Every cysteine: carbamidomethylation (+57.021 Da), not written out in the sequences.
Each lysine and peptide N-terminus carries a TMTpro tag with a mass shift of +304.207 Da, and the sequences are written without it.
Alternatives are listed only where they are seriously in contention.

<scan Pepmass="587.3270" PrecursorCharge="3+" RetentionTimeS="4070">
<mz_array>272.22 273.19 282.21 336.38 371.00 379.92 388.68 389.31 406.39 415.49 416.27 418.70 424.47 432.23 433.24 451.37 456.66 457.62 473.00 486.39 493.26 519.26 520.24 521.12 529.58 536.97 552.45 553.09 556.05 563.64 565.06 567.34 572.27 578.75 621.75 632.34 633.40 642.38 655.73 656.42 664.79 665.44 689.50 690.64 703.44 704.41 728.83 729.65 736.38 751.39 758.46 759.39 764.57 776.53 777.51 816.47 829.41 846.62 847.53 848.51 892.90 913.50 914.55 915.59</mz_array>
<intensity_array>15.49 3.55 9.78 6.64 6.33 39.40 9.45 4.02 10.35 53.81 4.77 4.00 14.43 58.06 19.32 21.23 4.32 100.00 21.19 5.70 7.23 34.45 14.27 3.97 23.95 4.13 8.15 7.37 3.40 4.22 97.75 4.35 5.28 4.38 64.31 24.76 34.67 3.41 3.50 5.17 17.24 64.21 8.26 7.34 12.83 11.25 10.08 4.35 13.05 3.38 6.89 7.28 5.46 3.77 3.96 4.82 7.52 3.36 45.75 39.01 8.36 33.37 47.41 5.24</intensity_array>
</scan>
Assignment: TPSVSAPLALSCPR [near certain]
Calculated mass: 1758.9623 Da
Error: -1.8 ppm
Backbone bonds with an ion: 10 of 13
Order not shown by the fragments: P2-V4, P13-R14
Identified fragments: 272.22 (y2), 406.39 (b1), 424.47 (b6++), 432.23 (y3), 433.24 (y3 iso1), 457.62 (y8++), 473.00 (b7++), 519.26 (y4), 520.24 (y4 iso1), 529.58 (b8++), 565.06 (b9++), 621.75 (b10++), 632.34 (y5), 664.79 (b11++), 689.50 (b4), 703.44 (y6), 758.46 (b5-H2O), 776.53 (b5), 816.47 (y7), 847.53 (b6), 913.50 (y8)

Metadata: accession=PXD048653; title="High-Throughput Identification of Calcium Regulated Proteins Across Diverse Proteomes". This sample is of Homo sapiens origin. Recorded for this sample: strain: HEK293T; material: cell lysate, soluble fraction after heating; treatment: thermal gradient 42-62 °C (PISA); fraction: 3. Enzyme used for proteolysis: trypsin. Fragmentation by CID; spectra measured on Orbitrap Eclipse. Low-resolution MS/MS; allow 0.5 m/z on fragment masses.